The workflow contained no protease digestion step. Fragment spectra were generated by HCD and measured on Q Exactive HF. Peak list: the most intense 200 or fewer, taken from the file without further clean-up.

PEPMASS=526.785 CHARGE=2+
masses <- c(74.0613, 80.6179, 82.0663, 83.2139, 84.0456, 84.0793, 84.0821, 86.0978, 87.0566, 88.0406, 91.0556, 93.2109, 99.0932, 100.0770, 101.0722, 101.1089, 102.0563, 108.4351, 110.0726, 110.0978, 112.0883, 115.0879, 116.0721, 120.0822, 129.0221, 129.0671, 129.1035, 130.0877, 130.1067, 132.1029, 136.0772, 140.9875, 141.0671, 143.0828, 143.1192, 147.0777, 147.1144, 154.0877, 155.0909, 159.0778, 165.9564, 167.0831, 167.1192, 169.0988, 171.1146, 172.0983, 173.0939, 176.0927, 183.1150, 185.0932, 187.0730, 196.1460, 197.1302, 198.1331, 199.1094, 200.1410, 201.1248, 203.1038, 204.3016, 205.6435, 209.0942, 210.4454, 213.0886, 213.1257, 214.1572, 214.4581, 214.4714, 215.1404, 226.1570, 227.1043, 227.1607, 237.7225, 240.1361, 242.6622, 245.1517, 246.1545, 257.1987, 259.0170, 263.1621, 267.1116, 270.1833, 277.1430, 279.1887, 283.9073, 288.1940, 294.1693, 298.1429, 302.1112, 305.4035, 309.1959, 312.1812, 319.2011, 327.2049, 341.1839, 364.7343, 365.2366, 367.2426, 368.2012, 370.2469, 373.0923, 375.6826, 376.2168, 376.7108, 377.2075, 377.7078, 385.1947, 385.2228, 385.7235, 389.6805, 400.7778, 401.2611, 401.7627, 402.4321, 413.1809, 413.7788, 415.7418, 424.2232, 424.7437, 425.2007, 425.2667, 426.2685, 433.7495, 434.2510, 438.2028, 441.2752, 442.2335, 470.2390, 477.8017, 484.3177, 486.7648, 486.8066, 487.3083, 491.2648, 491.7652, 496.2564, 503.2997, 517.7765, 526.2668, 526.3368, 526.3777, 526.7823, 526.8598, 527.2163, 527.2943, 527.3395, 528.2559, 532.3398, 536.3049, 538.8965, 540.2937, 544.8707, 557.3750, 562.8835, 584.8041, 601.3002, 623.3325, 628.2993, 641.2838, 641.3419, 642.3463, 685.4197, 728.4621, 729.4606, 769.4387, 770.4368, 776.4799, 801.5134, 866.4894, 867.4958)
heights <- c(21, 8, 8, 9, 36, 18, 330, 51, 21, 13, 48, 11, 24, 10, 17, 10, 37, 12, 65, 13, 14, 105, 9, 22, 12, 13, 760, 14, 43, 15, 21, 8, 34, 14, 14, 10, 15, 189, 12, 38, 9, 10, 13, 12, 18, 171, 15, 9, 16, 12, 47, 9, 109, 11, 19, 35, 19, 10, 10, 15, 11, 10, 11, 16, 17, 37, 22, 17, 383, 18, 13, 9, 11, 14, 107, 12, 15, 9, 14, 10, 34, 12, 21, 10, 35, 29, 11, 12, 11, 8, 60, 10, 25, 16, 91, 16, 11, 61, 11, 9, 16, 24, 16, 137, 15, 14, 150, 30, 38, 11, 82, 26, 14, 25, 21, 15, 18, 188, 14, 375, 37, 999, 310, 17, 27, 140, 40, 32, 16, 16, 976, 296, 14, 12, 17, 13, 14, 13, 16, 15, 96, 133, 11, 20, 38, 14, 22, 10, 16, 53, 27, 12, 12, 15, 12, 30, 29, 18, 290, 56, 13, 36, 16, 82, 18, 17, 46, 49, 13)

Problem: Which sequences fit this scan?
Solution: ADPKTDHRL
Match confidence: very high

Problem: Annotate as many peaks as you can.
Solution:
m/z 74.06: imm(T)
m/z 84.08: imm(K-NH3)
m/z 86.10: imm(L/I)
m/z 88.04: imm(D)
m/z 101.11: imm(K)
m/z 110.07: imm(H)
m/z 112.09: imm(R-NH3)
m/z 132.10: y1
m/z 159.08: a2
m/z 187.07: b2
m/z 309.20: int PKT-H2O
m/z 327.20: int PKT
m/z 341.18: int DPK
m/z 376.22: y6-H2O++
m/z 376.71: y6-NH3++
m/z 385.22: y6++
m/z 385.72: y6++ isotope
m/z 424.74: y7-H2O++
m/z 425.27: y3
m/z 426.27: y3 isotope
m/z 433.75: y7++
m/z 434.25: y7++ isotope
m/z 442.23: int DPKT
m/z 491.26: y8++
m/z 491.77: y8++ isotope
m/z 517.78: p-H2O++
m/z 526.78: p++
m/z 540.29: y4
m/z 623.33: y5-H2O
m/z 628.30: b6
m/z 641.34: y5
m/z 642.35: y5 isotope
m/z 769.44: y6
m/z 770.44: y6 isotope
m/z 866.49: y7
m/z 867.50: y7 isotope

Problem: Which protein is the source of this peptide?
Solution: RNA transcription, translation and transport factor protein (RTRAF, Q9Y224), residues 231 to 239.

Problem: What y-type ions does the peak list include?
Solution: y1, y3, y4, y5, y6, y7 and y8.

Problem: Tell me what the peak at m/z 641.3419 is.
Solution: At m/z 641.3419 the ion is y5, which denotes the last 5 residues (TDHRL), charge 1+.

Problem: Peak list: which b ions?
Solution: b2 and b6.